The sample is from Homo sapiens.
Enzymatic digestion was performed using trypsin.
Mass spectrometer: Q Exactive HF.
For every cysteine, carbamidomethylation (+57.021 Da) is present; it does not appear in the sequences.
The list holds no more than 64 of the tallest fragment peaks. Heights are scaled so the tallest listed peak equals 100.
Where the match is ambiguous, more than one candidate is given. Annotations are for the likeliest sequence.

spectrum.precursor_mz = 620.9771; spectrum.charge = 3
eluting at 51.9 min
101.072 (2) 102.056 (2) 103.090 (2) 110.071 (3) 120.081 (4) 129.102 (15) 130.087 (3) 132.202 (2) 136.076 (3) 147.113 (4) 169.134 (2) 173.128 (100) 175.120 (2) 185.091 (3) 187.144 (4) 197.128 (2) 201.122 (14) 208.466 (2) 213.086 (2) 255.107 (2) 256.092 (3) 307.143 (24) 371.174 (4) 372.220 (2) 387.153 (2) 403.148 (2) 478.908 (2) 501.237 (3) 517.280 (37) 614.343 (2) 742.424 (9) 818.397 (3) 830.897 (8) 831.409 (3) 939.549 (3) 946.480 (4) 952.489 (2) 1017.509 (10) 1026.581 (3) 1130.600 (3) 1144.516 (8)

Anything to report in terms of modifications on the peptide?
No, none.

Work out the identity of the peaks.
147.113: y1 +K
307.143: y2 +C
517.280: y4 +PL
946.480: y7 +KWD
1017.509: y8 +A
1130.600: y9 +I
830.897: y14++
201.122: b2 +SL
129.102: y1-H2O
130.087: y1-NH3
173.128: a2
185.091: internal DP-CO
213.086: internal DP
371.174: internal PLC
387.153: internal EEQ
403.148: internal GSEE
101.072: imm. Q
102.056: imm. E

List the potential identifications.
1. SLGSEEQIAKWDPLCK (99%)